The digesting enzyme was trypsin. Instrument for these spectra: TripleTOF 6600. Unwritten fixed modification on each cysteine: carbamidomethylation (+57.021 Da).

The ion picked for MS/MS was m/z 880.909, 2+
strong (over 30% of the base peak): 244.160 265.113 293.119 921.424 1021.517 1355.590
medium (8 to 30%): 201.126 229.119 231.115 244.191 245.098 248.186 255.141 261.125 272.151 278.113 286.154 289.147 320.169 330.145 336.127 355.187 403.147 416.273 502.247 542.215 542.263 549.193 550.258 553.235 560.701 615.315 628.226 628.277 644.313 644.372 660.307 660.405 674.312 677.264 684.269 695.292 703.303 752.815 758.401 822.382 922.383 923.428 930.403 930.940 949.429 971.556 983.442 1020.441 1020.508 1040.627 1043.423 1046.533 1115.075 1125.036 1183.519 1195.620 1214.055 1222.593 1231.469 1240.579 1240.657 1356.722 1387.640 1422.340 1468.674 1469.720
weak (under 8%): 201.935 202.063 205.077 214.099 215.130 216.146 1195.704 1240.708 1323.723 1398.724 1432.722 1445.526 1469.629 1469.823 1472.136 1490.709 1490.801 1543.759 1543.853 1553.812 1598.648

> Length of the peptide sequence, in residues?
It contains 15 residues.

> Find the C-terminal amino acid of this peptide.
Lysine, i.e. K.

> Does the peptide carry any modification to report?
Negative.

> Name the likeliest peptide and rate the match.
YEIDGYVYNAAEEPK
Match confidence: high

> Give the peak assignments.
y2 = 244.16 | a2 = 265.11 | b2 = 293.12 | y3-18 = 355.19 | y4 = 502.25 | y6 = 644.31 | b7-18 = 822.38 | y8 = 921.42 | y9 = 1020.51 | y10 = 1183.52 | y11-18 = 1222.59 | y11 = 1240.58 | y12 = 1355.59 | y13 = 1468.67

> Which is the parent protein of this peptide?
Oxysterol-binding protein (COLO4_14786, A0A1R3JQV2), residues 271 to 285.

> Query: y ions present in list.
y2, y4, y6, y8, y9, y10, y11, y12 and y13.

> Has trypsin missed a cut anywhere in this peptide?
It has none.